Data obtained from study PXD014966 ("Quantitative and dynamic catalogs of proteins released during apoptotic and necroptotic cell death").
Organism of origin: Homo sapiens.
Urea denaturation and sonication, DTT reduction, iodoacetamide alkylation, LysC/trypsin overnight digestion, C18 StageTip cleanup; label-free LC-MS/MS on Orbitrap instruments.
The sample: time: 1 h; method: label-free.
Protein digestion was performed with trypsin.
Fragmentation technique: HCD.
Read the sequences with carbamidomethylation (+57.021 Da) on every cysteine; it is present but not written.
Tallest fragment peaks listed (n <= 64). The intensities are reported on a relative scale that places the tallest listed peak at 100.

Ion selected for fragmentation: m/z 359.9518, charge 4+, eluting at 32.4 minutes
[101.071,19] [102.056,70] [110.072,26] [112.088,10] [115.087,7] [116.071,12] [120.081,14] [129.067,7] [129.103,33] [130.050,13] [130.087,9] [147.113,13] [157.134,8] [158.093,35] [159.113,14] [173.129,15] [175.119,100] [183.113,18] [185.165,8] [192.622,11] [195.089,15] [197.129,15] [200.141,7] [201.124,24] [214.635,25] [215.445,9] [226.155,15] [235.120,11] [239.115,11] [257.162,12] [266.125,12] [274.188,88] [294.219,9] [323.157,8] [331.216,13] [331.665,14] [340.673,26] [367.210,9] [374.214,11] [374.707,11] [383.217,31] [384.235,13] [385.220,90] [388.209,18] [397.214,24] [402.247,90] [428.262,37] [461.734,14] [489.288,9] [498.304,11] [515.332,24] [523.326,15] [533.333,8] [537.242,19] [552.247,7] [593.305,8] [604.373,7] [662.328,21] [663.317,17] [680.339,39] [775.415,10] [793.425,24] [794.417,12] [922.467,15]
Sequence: KPHTESLELQVR (confidence 0.99)
Modifications: none
Theoretical neutral mass: 1435.7783 Da
Precursor mass error: -0.2 ppm
Intensity explained: 68%
Backbone bonds with an ion: 8 of 11
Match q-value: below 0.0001
Neutral mass: 1435.778 Da
Residues whose order the peaks leave open: K1-P2, H3-E5
Annotation:
101.071  imm. Q
102.056  imm. E
110.072  imm. H
112.088  imm. R-NH3
158.093  y1-NH3
173.129  internal-SL-CO
175.119  y1
183.113  internal-SL-H2O
201.124  internal-SL
226.155  b2
235.120  internal-PH
239.115  internal-HT
257.162  y2-NH3
274.188  y2
331.665  b6-H2O++
340.673  b6++
384.235  y3-H2O
385.220  y3-NH3
388.209  b7-H2O++
397.214  b7++
402.247  y3
461.734  b8++
498.304  y4-NH3
515.332  y4
552.247  internal-PHTES
593.305  b5
662.328  b6-H2O
663.317  b6-NH3
680.339  b6
775.415  b7-H2O
793.425  b7
922.467  b8